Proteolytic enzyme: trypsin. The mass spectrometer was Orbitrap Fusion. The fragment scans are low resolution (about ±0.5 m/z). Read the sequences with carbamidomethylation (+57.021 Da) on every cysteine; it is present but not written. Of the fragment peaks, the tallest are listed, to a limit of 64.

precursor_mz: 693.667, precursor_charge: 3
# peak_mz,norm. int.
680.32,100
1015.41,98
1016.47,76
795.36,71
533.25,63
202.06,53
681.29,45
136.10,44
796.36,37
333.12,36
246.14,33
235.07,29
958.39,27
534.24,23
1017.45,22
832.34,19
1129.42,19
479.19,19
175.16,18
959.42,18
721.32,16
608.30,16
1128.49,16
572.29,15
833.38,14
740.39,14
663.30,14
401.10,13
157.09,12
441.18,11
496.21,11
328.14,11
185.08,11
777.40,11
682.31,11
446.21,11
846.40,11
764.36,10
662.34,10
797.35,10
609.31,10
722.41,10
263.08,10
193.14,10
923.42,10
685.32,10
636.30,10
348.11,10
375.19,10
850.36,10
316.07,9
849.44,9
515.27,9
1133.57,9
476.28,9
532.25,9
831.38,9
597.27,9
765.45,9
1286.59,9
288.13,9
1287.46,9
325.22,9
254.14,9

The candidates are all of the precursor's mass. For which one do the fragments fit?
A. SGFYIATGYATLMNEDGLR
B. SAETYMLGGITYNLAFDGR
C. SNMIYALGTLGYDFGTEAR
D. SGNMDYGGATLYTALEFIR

C - SNMIYALGTLGYDFGTEAR. b and y ions matched in the spectrum: 5 for A, 6 for B, 16 for C and 4 for D.

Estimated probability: 99%
Assigned peaks: 175.16 (y1); 246.14 (y2); 375.19 (y3); 476.28 (y4); 533.25 (y5); 795.36 (y7); 958.39 (y8); 1015.41 (y9); 1128.49 (y10); 1286.59 (y12); 202.06 (b2); 333.12 (b3); 446.21 (b4); 850.36 (b8); 157.09 (y1-H2O); 515.27 (y5-H2O); 185.08 (b2-NH3); 316.07 (b3-NH3); 832.34 (b8-H2O); 662.34 (y6-H2O or b6-H2O); 663.30 (b6-NH3 or y6-NH3); 680.32 (y6 or b6); 136.10 (imm. Y); 534.24 (y5 M+1); 796.36 (y7 M+1); 959.42 (y8 M+1); 1016.47 (y9 M+1); 1287.46 (y12 M+1)